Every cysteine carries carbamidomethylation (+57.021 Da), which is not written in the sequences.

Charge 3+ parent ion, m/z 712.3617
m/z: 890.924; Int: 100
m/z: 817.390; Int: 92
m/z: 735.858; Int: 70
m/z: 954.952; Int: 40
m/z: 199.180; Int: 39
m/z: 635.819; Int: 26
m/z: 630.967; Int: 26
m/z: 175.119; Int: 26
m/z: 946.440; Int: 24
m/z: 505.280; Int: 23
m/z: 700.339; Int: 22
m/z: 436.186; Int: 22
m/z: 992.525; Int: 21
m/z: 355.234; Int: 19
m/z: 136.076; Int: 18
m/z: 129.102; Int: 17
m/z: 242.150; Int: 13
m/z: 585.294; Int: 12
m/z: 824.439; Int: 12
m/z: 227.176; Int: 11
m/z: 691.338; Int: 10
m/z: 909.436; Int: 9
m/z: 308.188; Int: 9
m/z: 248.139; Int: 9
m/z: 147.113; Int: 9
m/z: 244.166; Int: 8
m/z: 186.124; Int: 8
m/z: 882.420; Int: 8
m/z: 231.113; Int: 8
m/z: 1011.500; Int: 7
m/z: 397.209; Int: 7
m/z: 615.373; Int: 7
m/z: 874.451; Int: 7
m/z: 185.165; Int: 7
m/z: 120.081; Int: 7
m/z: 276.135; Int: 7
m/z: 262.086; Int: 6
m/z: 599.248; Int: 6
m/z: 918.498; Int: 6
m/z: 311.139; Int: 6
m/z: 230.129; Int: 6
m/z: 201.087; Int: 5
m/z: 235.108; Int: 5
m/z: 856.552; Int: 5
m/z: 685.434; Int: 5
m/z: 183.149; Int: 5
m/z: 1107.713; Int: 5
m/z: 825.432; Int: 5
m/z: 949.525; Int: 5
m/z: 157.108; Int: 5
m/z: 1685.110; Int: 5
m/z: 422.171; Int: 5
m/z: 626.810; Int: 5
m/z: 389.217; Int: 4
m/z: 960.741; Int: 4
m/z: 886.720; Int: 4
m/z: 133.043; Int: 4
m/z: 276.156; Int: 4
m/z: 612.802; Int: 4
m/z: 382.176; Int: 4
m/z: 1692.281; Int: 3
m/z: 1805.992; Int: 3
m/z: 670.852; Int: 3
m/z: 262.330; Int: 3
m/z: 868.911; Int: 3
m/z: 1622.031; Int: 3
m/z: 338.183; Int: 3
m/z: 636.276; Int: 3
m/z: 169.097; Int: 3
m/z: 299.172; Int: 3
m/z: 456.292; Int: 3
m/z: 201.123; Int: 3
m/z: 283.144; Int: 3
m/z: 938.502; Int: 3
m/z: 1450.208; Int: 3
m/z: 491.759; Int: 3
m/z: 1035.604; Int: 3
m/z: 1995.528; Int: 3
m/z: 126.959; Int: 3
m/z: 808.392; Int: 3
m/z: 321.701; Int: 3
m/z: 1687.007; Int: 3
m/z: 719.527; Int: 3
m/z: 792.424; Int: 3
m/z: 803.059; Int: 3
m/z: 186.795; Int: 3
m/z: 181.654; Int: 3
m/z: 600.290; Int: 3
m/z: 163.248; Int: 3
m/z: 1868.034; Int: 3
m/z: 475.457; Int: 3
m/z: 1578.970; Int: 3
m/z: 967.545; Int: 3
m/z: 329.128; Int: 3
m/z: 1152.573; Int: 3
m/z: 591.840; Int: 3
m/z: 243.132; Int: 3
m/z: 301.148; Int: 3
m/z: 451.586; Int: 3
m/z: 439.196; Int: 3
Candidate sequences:
1. LLQFYAETCPAPERGGAVR	confident
Modifications: only the fixed ones | Elemental formula: C94H147N27O28S | Precursor error: +0.1 ppm | Source protein: Unconventional myosin-Ic (MYO1C, O00159) | Protein positions: 153-171 | Precursor neutral mass: 2134.063 Da
Explained peaks: 120.081 = imm F; 133.043 = imm C(cam); 136.076 = imm Y; 157.108 = y1-H2O+; 169.097 = int PA; 175.119 = y1+; 199.180 = a2+; 201.087 = int AE; 227.176 = b2+; 235.108 = int YA; 242.150 = int LQ; 248.139 = int QF-CO; 262.086 = int TC; 276.135 = int QF; 283.144 = int FY-CO; 308.188 = y6++; 311.139 = int FY; 329.128 = int CPA; 355.234 = b3+; 382.176 = int FYA; 389.217 = int LQF; 439.196 = int QFY; 505.280 = y10++; 585.294 = y11++; 615.373 = y6+; 626.810 = y12-H2O++; 635.819 = y12++; 691.338 = y13-H2O++; 700.339 = y13++; 735.858 = y14++; 808.392 = y15-H2O++; 817.390 = y15++; 824.439 = y8-NH3+; 890.924 = y16++; 946.440 = y17-NH3++; 954.952 = y17++; 992.525 = y10-NH3+; 1011.500 = y18++

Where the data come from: Sample origin: Homo sapiens. Sample details: clinical group: histologically normal; time: fetal; material: heart; extract: basic reversed-phase peptide fractionation; method: basic reversed-phase fractionation, LTQ Orbitrap Elite; fraction: 21. Proteins were subjected to digestion with trypsin. The data were collected using HCD fragmentation.